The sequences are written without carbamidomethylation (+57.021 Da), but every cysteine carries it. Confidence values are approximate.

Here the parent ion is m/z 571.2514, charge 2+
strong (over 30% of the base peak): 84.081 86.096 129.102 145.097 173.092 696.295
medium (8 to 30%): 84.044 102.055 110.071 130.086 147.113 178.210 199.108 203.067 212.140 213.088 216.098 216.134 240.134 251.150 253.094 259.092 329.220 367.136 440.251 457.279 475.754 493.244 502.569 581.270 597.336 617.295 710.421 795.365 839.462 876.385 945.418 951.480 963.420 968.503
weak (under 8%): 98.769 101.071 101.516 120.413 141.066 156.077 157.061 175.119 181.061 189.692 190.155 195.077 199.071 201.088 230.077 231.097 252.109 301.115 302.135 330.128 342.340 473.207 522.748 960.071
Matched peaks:
  147.11 y1 +K
  216.13 b2 +KS
  329.22 b3 +L
  457.28 b4 +Q
  129.10 y1-H2O
  130.09 y1-NH3
  199.11 b2-NH3
  440.25 b4-NH3
  84.04 immonium Q-NH3
  84.08 immonium K-NH3
  86.10 immonium L/I
  101.07 immonium Q
Peptide: KSLQY(+79.97)KS(+79.97)K
Est. probability: 0.98
Modified residues: phosphorylation on Y5 and phosphorylation on S7
Monoisotopic mass: 1140.4981 Da
Error: -8.7 ppm
Bonds covered: 4 of 7
Precursor neutral mass: 1140.488 Da
Order taken from the database: K1-S2, Y5-S7

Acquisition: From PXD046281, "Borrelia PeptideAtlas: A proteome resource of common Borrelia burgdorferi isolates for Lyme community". The sample analysed here came from Borreliella burgdorferi. Experimental condition: run type: fraction series; strain: B31-5A4; extract: total proteome, high pH reversed-phase fractionation; fraction: fraction 6.